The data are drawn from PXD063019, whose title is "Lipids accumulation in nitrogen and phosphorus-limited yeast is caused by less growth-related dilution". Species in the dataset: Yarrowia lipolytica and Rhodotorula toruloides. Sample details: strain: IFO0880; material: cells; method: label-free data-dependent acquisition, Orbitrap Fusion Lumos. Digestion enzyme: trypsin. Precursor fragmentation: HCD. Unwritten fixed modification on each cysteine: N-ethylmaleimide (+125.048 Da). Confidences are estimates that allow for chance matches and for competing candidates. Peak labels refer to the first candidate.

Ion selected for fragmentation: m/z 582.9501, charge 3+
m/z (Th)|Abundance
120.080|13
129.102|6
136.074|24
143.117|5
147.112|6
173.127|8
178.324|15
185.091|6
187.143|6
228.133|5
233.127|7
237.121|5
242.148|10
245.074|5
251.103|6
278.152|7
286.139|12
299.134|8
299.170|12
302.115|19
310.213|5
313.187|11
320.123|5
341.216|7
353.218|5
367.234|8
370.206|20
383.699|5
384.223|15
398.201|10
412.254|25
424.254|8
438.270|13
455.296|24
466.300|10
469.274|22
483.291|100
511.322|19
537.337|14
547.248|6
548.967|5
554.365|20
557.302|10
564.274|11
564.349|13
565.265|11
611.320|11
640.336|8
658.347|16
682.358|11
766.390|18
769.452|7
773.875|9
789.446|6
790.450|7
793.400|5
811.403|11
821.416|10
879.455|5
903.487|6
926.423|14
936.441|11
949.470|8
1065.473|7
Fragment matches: 120.08: Imm-F, 129.10: y1-H2O, 136.07: Imm-Y, 147.11: y1, 278.15: y2, 557.30: b5, 611.32: y5, 640.34: b6-H2O, 658.35: b6, 682.36: y6, 793.40: y7-H2O, 811.40: y7, 821.42: b7, 926.42: y8, 936.44: b8, 1065.47: b9
Candidate: ARESLTYDEAFSVMK
Match probability: 0.99
Modifications: none
Chemical formula: C76H119N19O26S
Theoretical neutral mass: 1745.8294 Da
Explained intensity: 22%
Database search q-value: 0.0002
Order not shown by the fragments: A1-L5, F11-V13